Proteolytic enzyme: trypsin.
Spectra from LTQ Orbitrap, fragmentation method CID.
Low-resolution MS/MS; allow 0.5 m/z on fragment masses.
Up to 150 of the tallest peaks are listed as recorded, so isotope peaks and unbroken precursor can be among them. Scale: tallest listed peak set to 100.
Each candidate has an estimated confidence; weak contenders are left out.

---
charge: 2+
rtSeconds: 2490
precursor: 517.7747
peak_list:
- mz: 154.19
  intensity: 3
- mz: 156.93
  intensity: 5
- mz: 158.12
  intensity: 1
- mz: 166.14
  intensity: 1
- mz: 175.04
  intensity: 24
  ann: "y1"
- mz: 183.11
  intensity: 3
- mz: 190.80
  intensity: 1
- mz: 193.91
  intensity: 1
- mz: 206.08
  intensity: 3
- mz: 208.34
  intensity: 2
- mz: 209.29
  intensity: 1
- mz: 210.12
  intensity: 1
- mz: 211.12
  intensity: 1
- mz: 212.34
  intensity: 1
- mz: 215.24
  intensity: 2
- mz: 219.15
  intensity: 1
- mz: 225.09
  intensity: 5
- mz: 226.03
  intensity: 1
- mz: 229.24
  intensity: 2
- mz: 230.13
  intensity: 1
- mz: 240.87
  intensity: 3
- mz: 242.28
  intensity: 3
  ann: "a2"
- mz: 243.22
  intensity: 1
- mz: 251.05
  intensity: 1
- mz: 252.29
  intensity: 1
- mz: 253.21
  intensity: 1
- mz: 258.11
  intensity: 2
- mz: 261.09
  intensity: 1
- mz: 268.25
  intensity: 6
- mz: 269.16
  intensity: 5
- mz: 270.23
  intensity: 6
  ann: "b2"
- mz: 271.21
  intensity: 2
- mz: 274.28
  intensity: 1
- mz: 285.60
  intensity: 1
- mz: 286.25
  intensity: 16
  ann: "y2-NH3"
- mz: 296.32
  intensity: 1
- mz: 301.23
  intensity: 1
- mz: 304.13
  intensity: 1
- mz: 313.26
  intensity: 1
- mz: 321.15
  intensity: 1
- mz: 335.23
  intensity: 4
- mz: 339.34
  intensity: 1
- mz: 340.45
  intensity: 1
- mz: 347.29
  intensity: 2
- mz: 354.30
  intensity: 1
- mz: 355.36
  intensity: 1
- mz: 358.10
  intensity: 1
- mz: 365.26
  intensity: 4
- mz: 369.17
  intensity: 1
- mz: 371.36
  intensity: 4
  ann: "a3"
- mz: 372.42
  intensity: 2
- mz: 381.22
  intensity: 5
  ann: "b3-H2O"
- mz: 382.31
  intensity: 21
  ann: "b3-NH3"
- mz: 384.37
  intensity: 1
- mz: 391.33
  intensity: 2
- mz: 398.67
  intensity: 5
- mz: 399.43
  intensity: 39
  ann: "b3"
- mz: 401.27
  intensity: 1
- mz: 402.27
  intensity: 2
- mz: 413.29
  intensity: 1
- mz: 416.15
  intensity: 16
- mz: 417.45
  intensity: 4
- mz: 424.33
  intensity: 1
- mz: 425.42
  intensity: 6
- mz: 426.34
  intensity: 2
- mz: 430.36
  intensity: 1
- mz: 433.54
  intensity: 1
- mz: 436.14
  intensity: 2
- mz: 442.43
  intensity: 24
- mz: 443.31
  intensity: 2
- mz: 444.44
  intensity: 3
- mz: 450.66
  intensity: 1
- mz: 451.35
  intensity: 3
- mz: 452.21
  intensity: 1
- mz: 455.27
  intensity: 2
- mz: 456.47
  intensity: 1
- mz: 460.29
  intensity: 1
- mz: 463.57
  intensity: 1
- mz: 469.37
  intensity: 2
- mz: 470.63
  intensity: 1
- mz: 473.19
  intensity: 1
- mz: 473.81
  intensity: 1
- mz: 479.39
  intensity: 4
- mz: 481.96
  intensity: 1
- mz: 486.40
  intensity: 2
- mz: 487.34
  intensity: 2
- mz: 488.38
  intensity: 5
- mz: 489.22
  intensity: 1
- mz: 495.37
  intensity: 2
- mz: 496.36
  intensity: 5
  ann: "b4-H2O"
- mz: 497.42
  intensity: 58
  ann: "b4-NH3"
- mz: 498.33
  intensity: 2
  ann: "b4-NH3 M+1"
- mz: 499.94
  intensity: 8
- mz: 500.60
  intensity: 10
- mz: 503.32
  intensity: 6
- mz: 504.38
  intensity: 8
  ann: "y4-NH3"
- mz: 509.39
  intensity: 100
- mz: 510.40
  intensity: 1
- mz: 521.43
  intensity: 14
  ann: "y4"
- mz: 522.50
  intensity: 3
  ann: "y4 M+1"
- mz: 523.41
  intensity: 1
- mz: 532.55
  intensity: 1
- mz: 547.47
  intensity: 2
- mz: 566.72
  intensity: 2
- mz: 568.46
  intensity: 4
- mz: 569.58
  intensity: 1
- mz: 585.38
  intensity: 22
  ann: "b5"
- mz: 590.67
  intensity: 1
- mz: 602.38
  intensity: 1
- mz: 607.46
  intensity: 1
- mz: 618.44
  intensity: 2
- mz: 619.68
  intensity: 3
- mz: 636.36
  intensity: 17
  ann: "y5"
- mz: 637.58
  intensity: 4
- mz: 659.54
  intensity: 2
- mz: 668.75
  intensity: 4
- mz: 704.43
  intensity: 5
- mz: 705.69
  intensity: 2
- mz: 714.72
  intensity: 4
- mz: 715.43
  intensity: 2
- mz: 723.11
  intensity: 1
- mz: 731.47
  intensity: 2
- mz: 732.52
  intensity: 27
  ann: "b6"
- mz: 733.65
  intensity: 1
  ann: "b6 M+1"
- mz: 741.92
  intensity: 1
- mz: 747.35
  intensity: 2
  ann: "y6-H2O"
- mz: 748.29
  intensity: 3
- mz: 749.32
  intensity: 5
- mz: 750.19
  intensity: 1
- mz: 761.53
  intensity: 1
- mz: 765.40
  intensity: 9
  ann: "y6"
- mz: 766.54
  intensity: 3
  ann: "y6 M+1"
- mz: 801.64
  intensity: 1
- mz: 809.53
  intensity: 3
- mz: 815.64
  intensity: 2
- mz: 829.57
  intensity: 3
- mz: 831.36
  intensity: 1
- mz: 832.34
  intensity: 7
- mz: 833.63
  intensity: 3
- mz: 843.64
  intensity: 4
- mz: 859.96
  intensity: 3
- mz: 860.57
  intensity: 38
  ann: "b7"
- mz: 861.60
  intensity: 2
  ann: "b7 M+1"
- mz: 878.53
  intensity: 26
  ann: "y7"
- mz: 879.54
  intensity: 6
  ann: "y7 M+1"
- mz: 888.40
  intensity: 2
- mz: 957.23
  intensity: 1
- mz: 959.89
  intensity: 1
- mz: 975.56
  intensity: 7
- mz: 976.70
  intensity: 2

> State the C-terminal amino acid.
R, arginine.

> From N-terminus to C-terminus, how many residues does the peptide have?
8 residues.

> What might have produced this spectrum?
{"RIEDAFQR": "99%"}